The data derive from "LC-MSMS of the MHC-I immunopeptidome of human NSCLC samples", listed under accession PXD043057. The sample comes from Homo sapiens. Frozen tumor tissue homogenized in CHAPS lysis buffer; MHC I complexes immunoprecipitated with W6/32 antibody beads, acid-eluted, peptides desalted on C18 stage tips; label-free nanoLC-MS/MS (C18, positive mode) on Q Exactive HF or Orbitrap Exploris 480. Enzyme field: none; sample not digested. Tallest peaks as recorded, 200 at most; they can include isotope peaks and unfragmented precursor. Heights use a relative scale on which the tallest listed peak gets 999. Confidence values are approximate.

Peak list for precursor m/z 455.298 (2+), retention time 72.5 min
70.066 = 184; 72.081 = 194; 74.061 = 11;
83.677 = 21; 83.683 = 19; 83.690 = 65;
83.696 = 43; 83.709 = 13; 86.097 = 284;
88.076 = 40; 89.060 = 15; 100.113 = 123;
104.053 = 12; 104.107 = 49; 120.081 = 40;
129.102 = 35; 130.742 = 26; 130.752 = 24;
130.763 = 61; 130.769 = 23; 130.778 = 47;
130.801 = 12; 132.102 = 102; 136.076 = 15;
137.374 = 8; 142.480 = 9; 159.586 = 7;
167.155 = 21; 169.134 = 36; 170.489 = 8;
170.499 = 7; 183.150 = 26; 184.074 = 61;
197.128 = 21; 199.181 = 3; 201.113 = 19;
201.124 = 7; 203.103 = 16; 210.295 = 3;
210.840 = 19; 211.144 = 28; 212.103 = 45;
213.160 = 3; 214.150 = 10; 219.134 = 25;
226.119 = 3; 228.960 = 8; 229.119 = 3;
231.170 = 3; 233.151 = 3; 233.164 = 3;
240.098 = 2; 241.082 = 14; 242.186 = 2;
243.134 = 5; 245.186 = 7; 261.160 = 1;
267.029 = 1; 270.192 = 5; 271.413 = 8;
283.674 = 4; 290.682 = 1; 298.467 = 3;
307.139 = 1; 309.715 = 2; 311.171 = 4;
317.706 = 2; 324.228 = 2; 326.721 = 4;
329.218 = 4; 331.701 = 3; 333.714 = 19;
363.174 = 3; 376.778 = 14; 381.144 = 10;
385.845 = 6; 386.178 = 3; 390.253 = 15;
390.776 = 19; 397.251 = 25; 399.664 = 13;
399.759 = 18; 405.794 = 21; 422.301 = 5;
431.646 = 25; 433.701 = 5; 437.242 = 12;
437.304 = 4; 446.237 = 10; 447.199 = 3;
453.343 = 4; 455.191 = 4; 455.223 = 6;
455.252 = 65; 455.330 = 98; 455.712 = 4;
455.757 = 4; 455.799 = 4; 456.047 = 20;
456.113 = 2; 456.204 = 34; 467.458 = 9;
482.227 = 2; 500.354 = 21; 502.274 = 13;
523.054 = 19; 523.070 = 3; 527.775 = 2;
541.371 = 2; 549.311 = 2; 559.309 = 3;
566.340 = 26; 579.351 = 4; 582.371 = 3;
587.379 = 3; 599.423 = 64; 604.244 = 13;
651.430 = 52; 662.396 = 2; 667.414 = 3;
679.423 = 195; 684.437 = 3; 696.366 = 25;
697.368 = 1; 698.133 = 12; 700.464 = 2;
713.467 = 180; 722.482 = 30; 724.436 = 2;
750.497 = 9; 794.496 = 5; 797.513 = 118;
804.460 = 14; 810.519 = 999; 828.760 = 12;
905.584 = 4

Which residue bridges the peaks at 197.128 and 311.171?
Gap 114.043: asparagine (N), residue mass 114.043.

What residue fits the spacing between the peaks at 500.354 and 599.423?
A difference of 99.069 is observed; it matches valine (V), residue mass 99.068.

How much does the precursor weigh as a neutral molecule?
First m/z − 1.00728, then × 2: 908.581 Da.

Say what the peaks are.
70.07 immonium P, 72.08 immonium V, 86.10 immonium L/I, 132.10 y1, 169.13 a2, 197.13 b2, 212.10 int(PN), 213.16 int(VL), 245.19 y2, 283.67 b5 2+, 311.17 b3, 397.25 y7-NH3 2+, 500.35 y4, 549.31 b5-NH3, 566.34 b5, 599.42 y5, 679.42 int(PNVRVL), 713.47 y6, 810.52 y7

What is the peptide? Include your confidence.
VPNVRVLL
Confidence: very strong, 98%

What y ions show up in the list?
y1, y2, y4, y5, y6 and y7.

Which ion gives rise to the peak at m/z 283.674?
Ion: b5 2+. m/z: 283.674. Corresponds to the first 5 residues (VPNVR), charge 2+.

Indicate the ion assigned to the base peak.
The peak at m/z 810.519 comes from y7, that is, the last 7 residues (PNVRVLL), charge 1+.